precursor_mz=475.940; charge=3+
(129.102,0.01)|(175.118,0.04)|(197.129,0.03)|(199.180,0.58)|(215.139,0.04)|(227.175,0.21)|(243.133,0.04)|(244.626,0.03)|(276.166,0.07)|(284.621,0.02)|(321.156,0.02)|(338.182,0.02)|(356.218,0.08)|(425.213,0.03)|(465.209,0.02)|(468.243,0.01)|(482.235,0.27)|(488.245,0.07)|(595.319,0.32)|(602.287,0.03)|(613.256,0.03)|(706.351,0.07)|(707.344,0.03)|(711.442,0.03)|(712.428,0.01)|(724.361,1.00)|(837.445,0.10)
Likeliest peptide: ILKELNINPDTR [99%]
PTMs: none
Molecular formula: C62H108N18O20
Monoisotopic mass: 1424.7987 Da
Matched intensity: 33%
Backbone bonds with an ion: 6 of 11
Protein match: Small ribosomal subunit protein uS13 (rpsM, A0A4P9C8H4)
Protein's organism: Eubacterium maltosivorans
Measured neutral mass: 1424.798 Da
Stretches of unproven order: K3-N6, P9-D10
Fragment ions: 175.118 y1, 199.180 a2, 227.175 b2, 244.626 y4^2, 276.166 y2, 488.245 y4, 602.287 y5, 711.442 b6
Looks chimeric with: LIEIGSYR, charge 2, m/z 475.77; its peaks: 338.182 y2, 356.218 b3, 425.213 y3, 482.235 y4, 595.319 y5, 724.361 y6, 837.445 y7

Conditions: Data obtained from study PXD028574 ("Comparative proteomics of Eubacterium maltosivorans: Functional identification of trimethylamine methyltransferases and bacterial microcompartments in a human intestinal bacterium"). The sample comes from Eubacterium maltosivorans. Sample details: material: cells; medium: basal medium with 2.5 g/L peptone and 2.5 g/L yeast extract; time: late exponential phase. Proteolytic enzyme: trypsin. MS2 spectra: HCD, acquired on Orbitrap Exploris 480.